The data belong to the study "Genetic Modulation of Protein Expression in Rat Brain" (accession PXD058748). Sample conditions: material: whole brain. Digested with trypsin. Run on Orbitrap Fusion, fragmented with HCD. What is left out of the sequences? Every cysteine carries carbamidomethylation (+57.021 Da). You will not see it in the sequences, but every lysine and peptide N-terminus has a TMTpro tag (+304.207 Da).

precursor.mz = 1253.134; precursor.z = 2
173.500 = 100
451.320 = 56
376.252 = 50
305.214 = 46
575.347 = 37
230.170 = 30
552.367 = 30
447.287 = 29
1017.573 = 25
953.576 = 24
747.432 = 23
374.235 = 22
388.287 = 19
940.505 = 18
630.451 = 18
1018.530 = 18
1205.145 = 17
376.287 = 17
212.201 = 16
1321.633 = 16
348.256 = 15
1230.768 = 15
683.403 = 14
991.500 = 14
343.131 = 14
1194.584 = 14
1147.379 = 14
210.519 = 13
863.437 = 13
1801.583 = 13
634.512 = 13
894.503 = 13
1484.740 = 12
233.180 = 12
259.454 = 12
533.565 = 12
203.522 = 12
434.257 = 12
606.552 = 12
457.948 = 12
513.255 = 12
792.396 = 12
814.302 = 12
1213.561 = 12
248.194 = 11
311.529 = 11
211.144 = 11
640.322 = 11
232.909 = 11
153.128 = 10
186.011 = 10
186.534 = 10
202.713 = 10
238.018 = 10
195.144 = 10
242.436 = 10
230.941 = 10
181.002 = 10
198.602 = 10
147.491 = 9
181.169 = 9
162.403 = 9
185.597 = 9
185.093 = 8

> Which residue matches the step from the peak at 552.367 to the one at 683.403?
The peaks are 131.036 apart, matching methionine (M) with residue mass 131.040.

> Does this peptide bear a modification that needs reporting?
No, none to report.

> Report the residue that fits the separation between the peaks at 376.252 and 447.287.
Observed difference: 71.035. Matching residue: alanine (A). Residue mass: 71.037.

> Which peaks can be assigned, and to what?
whole tag (305.214), a1 (348.256), b1 (376.252), b2 (447.287), y1 (451.320), y2 (552.367), b3 (575.347), y3 (683.403), b5 (747.432), y5 (940.505), b7 (991.500), b10 (1321.633)

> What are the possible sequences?
AAQTAEDAMQIMEQMTK
How sure: 0.99

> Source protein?
CAP-Gly domain-containing linker protein 1 (Clip1, Q9JK25), residues 957 to 973 (other genes whose proteins hold it: 1).

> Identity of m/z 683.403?
The peak at m/z 683.403 is assigned to y3, which represents the last 3 residues (MTK), charge 1+.

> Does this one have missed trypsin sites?
None.

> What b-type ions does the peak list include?
b1, b2, b3, b5, b7 and b10.